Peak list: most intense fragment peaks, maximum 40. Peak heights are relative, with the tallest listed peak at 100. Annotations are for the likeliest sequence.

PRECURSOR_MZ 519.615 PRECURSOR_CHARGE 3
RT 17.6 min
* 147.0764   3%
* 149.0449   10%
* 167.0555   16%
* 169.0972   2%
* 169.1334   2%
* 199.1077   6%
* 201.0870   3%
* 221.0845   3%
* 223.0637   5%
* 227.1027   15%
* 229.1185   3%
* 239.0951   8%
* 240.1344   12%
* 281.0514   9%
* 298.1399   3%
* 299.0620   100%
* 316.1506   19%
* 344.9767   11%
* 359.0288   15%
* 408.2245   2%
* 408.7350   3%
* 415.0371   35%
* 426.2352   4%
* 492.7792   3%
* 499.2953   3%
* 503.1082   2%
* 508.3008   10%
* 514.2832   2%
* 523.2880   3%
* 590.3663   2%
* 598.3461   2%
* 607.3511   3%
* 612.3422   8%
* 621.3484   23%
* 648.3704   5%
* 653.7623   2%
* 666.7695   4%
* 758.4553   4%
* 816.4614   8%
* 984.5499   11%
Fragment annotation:
y3	316.1506
b4	426.2352
b5	523.2880
b10++	508.3008
b12++	621.3484
y2-H2O	201.0870
y3-H2O	298.1399
b2-H2O	240.1344
b3-H2O++	169.0972
b4-H2O	408.2245
b10-H2O++	499.2953
b12-H2O++	612.3422
internal-PAPKPV	590.3663
internal-PKPVPE	648.3704
Top hit: EKPAPAPKPVPEPEA
Reliability: fairly confident, 90%
Modified residues: none; Chemical formula: C71H113N17O22; From protein: EF1Bgamma class glutathione S-transferase (EF1Bgamma4, A9T682); Species: Physcomitrium patens; Measured neutral mass: 1555.823 Da; Residues the ladder does not order: E1-A4, A6-V10, P11-E12, P13-A15

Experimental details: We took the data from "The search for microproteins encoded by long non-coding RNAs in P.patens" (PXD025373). The origin of the sample is Physcomitrium patens. Experimental condition: material: gametophore; extract: endogenous peptides. Which protease was used? None; the peptides were measured undigested. For these measurements the instrument was Q Exactive HF and fragmentation was done by HCD.